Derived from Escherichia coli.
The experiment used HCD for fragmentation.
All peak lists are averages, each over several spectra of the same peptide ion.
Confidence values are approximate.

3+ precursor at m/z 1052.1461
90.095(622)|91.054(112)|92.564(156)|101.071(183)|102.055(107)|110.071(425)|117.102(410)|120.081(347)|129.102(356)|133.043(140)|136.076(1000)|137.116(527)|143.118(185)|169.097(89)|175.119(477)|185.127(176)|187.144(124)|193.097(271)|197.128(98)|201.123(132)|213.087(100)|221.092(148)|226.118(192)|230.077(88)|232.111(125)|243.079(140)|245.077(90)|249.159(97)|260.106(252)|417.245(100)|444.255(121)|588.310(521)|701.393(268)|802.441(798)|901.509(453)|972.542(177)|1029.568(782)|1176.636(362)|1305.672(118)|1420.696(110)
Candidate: VC(cam)PQDRLCEGSC(cam)TLN(deam)DEFGAVTIGNIER (confidence 0.90)
Monoisotopic mass: 3153.4165 Da | Protein match: Glutamate synthase [NADPH] small chain (gltD, P09832) | Organism: Escherichia coli | Order not shown by the fragments: V1-C2, P3-N15, G24-N25, I26-E27
Fragment ions:
mz,ion
101.07,imm(Q)
102.06,imm(E)
120.08,imm(F)
133.04,imm(C(cam))
175.12,y1
201.12,internal VT
226.12,internal PQ
232.11,a2
245.08,internal DE
260.11,b2
417.25,y3
588.31,y5
701.39,y6
802.44,y7
901.51,y8
972.54,y9
1029.57,y10
1176.64,y11
1305.67,y12
1420.70,y13